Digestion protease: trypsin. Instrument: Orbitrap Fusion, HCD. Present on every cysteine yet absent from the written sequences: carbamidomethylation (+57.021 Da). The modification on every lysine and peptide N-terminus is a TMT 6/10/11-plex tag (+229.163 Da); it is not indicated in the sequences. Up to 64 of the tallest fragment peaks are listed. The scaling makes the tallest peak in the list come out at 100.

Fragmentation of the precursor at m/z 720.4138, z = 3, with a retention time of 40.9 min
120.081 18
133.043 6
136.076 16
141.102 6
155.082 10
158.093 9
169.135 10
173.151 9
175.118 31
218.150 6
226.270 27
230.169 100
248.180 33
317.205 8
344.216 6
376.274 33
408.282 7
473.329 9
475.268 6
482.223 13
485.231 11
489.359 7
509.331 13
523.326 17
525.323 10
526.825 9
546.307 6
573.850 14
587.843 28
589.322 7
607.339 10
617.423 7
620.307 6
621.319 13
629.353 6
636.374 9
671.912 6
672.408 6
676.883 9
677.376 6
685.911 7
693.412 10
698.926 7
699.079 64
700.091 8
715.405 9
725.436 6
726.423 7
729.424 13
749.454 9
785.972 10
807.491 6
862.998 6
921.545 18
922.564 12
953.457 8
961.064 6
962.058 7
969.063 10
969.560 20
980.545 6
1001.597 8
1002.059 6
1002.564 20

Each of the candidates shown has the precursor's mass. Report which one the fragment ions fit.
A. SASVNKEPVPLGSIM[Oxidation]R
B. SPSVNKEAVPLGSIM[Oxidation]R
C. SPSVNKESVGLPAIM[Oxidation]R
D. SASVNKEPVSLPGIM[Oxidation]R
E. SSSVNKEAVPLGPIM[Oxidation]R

D. b and y ions with a match: 8 for A, 5 for B, 3 for C, 11 for D and 7 for E.

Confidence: near certain
Assigned peaks: [(175.12, "y1"), (589.32, "y5"), (317.21, "b1"), (475.27, "b3"), (523.33, "b6²⁺"), (587.84, "b7²⁺"), (636.37, "b8²⁺"), (685.91, "b9²⁺"), (729.42, "b10²⁺"), (785.97, "b11²⁺"), (863.00, "b13²⁺"), (158.09, "y1-NH3"), (725.44, "y7-CH4SO"), (699.08, "precursor-CH4SO³⁺"), (230.17, "intact tag")]